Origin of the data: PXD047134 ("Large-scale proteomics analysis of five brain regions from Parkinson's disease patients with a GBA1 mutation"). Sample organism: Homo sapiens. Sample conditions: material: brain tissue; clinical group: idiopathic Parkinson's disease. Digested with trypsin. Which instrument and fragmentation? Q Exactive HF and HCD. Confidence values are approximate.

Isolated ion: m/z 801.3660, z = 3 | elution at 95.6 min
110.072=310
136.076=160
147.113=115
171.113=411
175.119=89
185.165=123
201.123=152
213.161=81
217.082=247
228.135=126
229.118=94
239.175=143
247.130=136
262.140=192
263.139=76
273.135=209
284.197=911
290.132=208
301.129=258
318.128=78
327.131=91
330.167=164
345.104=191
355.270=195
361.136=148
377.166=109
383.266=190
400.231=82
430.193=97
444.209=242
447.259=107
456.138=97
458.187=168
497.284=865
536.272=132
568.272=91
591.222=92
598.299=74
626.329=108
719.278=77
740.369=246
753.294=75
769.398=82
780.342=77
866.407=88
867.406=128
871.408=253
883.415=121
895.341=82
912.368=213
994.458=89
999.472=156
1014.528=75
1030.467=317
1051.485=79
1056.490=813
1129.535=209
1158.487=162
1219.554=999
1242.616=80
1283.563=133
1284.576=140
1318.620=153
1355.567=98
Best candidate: HYTVGSYDSLTSHSDYVIDDK
Probability correct: 0.90
Modifications: none
Theoretical neutral mass: 2401.0710 Da
Precursor error: +2.2 ppm
Share of listed intensity explained: 13%
Backbone bonds with an ion: 5 of 20
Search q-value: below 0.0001
Protein match: SH3 and multiple ankyrin repeat domains protein 3 (SHANK3, Q9BYB0)
Residues: 625-645
Species: Homo sapiens
Measured neutral mass: 2401.076 Da
Order not fixed by the main ion series: H1-Y2, T3-S14, D15-I18
Fragment assignments:
mz,ion
110.072,imm(H)
136.076,imm(Y)
147.113,y1
262.140,y2
273.135,a2
301.129,b2
377.166,y3
867.406,y7
1051.485,y19^2+
Likely also present: VALVYGQMNEPPGAR [z=2] - b2 171.113, y1 175.119, b3 284.197, b4 383.266, y4 400.231, y5 497.284, y6 626.329, y7 740.369, y8 871.408, y9 999.472, y10 1056.490, y11 1219.554, y12 1318.620